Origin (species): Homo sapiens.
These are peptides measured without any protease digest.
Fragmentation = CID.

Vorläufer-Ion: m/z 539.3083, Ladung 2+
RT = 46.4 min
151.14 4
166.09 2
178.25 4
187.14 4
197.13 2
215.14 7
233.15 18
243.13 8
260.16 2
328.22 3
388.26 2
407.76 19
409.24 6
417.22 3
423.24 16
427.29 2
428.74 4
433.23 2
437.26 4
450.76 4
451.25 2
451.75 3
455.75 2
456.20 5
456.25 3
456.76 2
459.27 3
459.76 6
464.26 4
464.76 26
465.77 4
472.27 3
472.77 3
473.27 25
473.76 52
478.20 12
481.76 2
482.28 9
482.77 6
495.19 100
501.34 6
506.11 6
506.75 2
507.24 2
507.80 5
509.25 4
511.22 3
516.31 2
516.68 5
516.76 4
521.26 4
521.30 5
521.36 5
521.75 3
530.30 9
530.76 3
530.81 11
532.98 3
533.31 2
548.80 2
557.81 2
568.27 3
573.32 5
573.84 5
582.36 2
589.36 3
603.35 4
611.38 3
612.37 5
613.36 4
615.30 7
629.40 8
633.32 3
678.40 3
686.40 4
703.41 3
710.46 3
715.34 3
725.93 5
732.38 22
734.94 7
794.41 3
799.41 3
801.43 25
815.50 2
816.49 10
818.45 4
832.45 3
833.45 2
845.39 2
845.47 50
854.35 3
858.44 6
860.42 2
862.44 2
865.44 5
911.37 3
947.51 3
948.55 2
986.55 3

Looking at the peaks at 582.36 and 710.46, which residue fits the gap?
The spacing of 128.10 matches lysine (K), whose residue mass is 128.09.

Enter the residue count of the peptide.
The peptide has 9 residues.

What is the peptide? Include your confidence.
#1 FGYKHVLTL | very strong, 99%

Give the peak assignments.
215.14: y2-H2O, 233.15: y2, 328.22: y3-H2O, 423.24: b7²⁺, 427.29: y4-H2O, 437.26: y7²⁺, 464.76: b8-H2O²⁺, 465.77: y8²⁺, 473.76: b8²⁺, 530.30: p-H2O²⁺, 530.81: p-H2O²⁺+i, 582.36: y5, 615.30: b5-H2O, 633.32: b5, 710.46: y6, 732.38: b6, 845.47: b7

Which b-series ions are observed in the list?
b5, b6, b7 and b8.